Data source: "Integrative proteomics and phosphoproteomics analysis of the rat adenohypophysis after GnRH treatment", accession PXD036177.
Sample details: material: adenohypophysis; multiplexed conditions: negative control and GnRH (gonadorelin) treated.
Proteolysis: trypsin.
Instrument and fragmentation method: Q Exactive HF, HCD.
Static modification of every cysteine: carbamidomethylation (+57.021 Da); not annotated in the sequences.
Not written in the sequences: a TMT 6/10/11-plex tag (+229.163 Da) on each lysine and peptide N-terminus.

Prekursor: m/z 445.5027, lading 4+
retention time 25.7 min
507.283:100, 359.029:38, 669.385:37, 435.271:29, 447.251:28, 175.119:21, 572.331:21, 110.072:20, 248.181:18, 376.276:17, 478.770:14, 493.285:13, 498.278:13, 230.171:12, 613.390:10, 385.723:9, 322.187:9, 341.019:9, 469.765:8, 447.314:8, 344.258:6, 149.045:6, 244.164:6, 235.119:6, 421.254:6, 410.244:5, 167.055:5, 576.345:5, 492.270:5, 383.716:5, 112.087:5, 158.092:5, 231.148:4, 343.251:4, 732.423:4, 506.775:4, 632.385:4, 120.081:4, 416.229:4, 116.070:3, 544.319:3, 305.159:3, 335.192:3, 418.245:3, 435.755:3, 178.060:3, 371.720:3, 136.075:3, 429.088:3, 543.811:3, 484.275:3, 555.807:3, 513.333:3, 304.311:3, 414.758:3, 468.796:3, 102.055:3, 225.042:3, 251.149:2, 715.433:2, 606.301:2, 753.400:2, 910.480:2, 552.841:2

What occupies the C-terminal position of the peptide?
R, arginine.

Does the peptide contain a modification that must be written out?
No, none.

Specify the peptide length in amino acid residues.
Residues: 14.

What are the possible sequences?
REPSAVSGPPHLFR (0.99)

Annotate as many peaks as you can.
507.283 [b8(2+)], 669.385 [y5], 435.271 [y3], 175.119 [y1], 572.331 [y4], 110.072 [Imm-H], 478.770 [b7(2+)], 498.278 [b2-17], 230.171 [whole tag], 385.723 [b5(2+)], 322.187 [y2], 469.765 [b7-18(2+)], 235.119 [internal PH], 383.716 [y6(2+)], 112.087 [Imm-R-17], 158.092 [y1-17], 120.081 [Imm-F], 305.159 [y2-17], 335.192 [y5(2+)], 418.245 [y3-17], 555.807 [b9(2+)], 102.055 [Imm-E], 251.149 [internal HL], 753.400 [b5-17], 910.480 [y8]

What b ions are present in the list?
b5, b7, b8 and b9.

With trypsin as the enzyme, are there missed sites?
Yes, 1: after R1.

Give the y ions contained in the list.
y1, y2, y3, y4, y5, y6 and y8.